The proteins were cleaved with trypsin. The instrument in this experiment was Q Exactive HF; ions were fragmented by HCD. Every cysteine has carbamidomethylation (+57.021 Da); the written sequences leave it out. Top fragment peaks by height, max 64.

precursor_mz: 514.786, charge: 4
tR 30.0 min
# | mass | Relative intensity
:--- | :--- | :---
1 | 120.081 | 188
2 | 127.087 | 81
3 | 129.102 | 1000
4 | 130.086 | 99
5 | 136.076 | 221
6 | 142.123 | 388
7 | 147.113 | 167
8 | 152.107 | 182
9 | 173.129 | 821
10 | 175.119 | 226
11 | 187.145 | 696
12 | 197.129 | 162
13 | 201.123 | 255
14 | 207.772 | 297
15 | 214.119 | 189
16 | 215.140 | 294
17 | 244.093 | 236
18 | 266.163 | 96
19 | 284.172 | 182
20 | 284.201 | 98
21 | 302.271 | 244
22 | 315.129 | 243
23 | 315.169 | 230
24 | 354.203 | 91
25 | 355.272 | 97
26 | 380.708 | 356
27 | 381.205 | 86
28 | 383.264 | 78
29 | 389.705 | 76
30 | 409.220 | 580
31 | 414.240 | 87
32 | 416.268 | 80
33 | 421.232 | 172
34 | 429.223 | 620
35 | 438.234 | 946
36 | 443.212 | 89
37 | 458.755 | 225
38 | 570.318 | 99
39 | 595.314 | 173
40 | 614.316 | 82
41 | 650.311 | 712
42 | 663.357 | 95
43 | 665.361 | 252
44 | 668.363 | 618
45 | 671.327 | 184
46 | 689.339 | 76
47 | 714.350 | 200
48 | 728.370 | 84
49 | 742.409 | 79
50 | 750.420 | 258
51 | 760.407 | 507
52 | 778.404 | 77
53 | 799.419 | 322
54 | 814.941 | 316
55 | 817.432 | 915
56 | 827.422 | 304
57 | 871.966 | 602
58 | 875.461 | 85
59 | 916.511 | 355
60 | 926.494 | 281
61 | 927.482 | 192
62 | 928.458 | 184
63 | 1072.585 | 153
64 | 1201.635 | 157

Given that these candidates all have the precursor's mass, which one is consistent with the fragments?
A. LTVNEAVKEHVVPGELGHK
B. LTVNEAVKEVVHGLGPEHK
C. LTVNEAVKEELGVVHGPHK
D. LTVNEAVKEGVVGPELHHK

D

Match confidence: 0.99
Assigned peaks:
129.102  y1-H2O
130.086  y1-NH3
147.113  y1
187.145  a2
197.129  b2-H2O
215.140  b2
266.163  y2-H2O
284.172  y2
315.129  int NEA
380.708  y6²⁺
409.220  y7²⁺
421.232  y3
458.755  y8²⁺
663.357  y5
665.361  y12²⁺
742.409  y6-H2O
750.420  y14²⁺
760.407  y6
799.419  y7-H2O
814.941  y15²⁺
817.432  y7
871.966  y16²⁺
916.511  y8
1072.585  y10
1201.635  y11